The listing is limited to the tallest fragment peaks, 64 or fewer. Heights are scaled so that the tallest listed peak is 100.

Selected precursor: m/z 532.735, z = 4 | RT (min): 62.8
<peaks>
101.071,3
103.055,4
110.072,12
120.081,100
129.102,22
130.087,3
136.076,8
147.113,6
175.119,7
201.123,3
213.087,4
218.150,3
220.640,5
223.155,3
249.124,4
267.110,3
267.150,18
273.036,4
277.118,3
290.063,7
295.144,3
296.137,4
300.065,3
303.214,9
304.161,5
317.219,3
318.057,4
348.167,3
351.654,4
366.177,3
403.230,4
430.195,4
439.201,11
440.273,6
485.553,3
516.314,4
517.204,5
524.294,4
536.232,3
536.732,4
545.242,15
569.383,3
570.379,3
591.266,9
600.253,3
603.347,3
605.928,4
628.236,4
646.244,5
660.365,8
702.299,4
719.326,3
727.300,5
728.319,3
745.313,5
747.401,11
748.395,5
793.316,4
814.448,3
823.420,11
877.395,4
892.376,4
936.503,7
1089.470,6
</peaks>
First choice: FFESYHEVPDGTQC(triox)HRK
Match confidence: 0.90
Modified residues: trioxidation on C14; Theoretical neutral mass: 2126.9116 Da; Intensity explained: 66%; Bond coverage: 9 of 16; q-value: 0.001; Protein: NADH dehydrogenase [ubiquinone] 1 alpha subcomplex subunit 11 (Ndufa11, Q9D8B4)
Explained peaks:
imm(Q)	101.07
imm(H)	110.07
imm(F)	120.08
y1-H2O	129.10
y1-NH3	130.09
imm(Y)	136.08
y1	147.11
internal PD	213.09
y3²⁺	220.64
internal FE-CO	249.12
internal HE	267.11
a2	267.15
internal FE	277.12
b2	295.14
y4²⁺	296.14
y2	303.21
internal HEV-H2O	348.17
y5-NH3²⁺	351.65
internal HEV	366.18
y7-H2O²⁺	430.20
y7²⁺	439.20
y3	440.27
y12³⁺	485.55
internal ESYH	517.20
y9-H2O²⁺	536.23
y9-NH3²⁺	536.73
y9²⁺	545.24
y4	591.27
y5-NH3	702.30
y5	719.33
y7	877.40
y9	1089.47

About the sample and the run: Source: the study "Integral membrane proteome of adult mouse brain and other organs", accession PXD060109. Sample from Mus musculus. Peptides were produced with trypsin as the protease.